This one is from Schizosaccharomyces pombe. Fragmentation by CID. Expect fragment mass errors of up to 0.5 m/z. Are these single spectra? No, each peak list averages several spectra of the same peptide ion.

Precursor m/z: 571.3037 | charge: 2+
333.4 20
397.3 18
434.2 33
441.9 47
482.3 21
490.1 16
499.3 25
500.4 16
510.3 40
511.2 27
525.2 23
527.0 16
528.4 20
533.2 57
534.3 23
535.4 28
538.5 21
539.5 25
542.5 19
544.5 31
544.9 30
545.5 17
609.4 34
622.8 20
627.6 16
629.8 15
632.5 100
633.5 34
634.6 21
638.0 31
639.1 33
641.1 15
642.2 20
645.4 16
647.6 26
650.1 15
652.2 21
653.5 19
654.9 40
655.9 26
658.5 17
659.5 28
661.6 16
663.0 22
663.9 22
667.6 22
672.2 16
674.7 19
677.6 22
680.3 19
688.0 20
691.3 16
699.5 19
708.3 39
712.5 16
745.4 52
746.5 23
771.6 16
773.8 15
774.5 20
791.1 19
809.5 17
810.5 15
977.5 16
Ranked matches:
- GSDHIVVTWK 99%
Modified residues: none
Molecular formula: C52H80N14O15
Monoisotopic mass: 1140.5928 Da
Share of listed intensity explained: 34%
Cleavages seen: 6 of 9
Order not fixed by the main ion series: G1-D3, W9-K10
Labelled peaks: 434.2 (y3), 533.2 (y4), 632.5 (y5), 745.4 (y6), 441.9 (y7++), 397.3 (b4), 510.3 (b5), 609.4 (b6), 708.3 (b7), 809.5 (b8), 977.5 (b9-H2O), 534.3 (y4 M+1), 633.5 (y5 M+1), 746.5 (y6 M+1)